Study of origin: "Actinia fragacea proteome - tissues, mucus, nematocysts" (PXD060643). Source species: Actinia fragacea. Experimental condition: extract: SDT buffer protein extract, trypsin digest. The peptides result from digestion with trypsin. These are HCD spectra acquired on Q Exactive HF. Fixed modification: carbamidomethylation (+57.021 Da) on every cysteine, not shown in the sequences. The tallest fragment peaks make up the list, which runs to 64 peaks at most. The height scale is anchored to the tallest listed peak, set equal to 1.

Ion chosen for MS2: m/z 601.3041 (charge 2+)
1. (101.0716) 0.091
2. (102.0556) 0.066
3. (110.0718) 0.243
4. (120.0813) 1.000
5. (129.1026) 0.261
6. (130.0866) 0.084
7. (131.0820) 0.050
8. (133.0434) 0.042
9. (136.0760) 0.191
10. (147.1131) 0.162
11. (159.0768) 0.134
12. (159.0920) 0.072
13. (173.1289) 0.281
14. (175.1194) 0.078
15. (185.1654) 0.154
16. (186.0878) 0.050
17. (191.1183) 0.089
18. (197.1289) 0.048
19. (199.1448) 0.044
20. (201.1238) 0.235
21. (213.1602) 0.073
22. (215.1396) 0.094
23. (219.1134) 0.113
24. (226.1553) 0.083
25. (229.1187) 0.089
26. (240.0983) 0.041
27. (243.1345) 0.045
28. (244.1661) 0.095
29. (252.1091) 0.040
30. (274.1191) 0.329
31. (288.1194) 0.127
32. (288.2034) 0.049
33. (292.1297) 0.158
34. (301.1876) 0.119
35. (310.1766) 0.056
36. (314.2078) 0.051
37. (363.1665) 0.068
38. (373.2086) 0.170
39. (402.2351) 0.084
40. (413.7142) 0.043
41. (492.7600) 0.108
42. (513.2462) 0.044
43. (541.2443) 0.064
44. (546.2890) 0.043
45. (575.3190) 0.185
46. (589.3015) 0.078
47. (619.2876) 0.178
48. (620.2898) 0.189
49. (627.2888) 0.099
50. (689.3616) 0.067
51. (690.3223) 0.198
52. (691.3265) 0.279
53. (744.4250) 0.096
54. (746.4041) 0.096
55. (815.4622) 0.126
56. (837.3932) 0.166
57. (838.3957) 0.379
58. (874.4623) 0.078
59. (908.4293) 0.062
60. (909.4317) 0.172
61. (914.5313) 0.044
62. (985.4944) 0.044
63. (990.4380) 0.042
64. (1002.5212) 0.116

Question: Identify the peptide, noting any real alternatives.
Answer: DLFHNPPAYK (0.99)

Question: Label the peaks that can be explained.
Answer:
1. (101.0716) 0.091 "?"
2. (102.0556) 0.066 "?"
3. (110.0718) 0.243 "Imm-H"
4. (120.0813) 1.000 "Imm-F"
5. (129.1026) 0.261 "y1-H2O"
6. (130.0866) 0.084 "y1-NH3"
7. (131.0820) 0.050 "?"
8. (133.0434) 0.042 "?"
9. (136.0760) 0.191 "Imm-Y"
10. (147.1131) 0.162 "y1"
11. (159.0768) 0.134 "?"
12. (159.0920) 0.072 "?"
13. (173.1289) 0.281 "?"
14. (175.1194) 0.078 "?"
15. (185.1654) 0.154 "?"
16. (186.0878) 0.050 "?"
17. (191.1183) 0.089 "?"
18. (197.1289) 0.048 "?"
19. (199.1448) 0.044 "?"
20. (201.1238) 0.235 "a2"
21. (213.1602) 0.073 "?"
22. (215.1396) 0.094 "?"
23. (219.1134) 0.113 "?"
24. (226.1553) 0.083 "?"
25. (229.1187) 0.089 "b2"
26. (240.0983) 0.041 "?"
27. (243.1345) 0.045 "?"
28. (244.1661) 0.095 "?"
29. (252.1091) 0.040 "?"
30. (274.1191) 0.329 "?"
31. (288.1194) 0.127 "?"
32. (288.2034) 0.049 "?"
33. (292.1297) 0.158 "?"
34. (301.1876) 0.119 "?"
35. (310.1766) 0.056 "y2"
36. (314.2078) 0.051 "?"
37. (363.1665) 0.068 "?"
38. (373.2086) 0.170 "?"
39. (402.2351) 0.084 "?"
40. (413.7142) 0.043 "y7++"
41. (492.7600) 0.108 "?"
42. (513.2462) 0.044 "b4"
43. (541.2443) 0.064 "?"
44. (546.2890) 0.043 "?"
45. (575.3190) 0.185 "y5"
46. (589.3015) 0.078 "?"
47. (619.2876) 0.178 "?"
48. (620.2898) 0.189 "?"
49. (627.2888) 0.099 "b5"
50. (689.3616) 0.067 "y6"
51. (690.3223) 0.198 "?"
52. (691.3265) 0.279 "?"
53. (744.4250) 0.096 "?"
54. (746.4041) 0.096 "?"
55. (815.4622) 0.126 "?"
56. (837.3932) 0.166 "?"
57. (838.3957) 0.379 "?"
58. (874.4623) 0.078 "?"
59. (908.4293) 0.062 "?"
60. (909.4317) 0.172 "?"
61. (914.5313) 0.044 "?"
62. (985.4944) 0.044 "?"
63. (990.4380) 0.042 "?"
64. (1002.5212) 0.116 "?"
Another precursor seems to contribute: GSFAFAGCTGPK (2+), giving 244.17: y2, 292.13: b3, 301.19: y3, 363.17: b4, 402.24: y4, 619.29: y6, 690.32: y7, 837.39: y8, 908.43: y9